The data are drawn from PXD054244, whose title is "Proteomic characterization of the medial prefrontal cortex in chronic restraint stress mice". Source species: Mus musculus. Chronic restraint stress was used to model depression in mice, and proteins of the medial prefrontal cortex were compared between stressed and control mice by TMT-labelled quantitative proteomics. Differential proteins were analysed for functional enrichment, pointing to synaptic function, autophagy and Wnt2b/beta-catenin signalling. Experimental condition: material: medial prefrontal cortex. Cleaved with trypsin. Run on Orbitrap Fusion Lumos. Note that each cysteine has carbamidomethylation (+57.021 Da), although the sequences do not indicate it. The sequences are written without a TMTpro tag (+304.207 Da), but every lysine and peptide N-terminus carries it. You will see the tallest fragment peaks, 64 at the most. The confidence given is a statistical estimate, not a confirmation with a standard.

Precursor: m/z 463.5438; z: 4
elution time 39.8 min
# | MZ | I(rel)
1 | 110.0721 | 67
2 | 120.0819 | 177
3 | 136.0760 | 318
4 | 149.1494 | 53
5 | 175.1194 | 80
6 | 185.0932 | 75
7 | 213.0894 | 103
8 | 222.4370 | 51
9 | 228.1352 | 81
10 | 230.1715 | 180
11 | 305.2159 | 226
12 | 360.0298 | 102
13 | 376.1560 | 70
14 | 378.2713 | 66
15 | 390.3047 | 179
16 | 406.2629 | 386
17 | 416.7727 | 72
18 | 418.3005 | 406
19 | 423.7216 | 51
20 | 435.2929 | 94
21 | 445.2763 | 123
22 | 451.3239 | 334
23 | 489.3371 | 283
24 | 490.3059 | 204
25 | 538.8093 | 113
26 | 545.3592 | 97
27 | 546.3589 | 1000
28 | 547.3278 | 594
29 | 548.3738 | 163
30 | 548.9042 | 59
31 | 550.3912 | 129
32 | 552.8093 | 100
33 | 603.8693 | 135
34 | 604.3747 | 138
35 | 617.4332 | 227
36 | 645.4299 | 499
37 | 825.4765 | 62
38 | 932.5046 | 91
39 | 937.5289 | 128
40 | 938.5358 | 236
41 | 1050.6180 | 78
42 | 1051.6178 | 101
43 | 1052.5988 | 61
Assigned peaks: 120.0819 imm(F) | 228.1352 int(IN) | 305.2159 tag ion | 390.3047 a1 | 416.7727 y4++ | 418.3005 b1 | 451.3239 y1 | 489.3371 b2 | 490.3059 y5++ | 538.8093 y6-NH3++ | 546.3589 b3 | 547.3278 y6++ | 548.3738 y2 | 603.8693 y7++ | 604.3747 y7++ M+1 | 617.4332 a4 | 645.4299 b4
Proposed peptide: LAGVINFQRPK
Confidence in the match: 0.99
Runners-up: none in contention
Chemical formula: C73[13C]14H145N19[15N]4O20 | Monoisotopic mass: 1850.1387 Da | Intensity explained: 62% | Protein: 26S proteasome non-ATPase regulatory subunit 12 (Psmd12, Q9D8W5) | Protein positions: 409-419 | Organism: Mus musculus | Order taken from the database: Q8-R9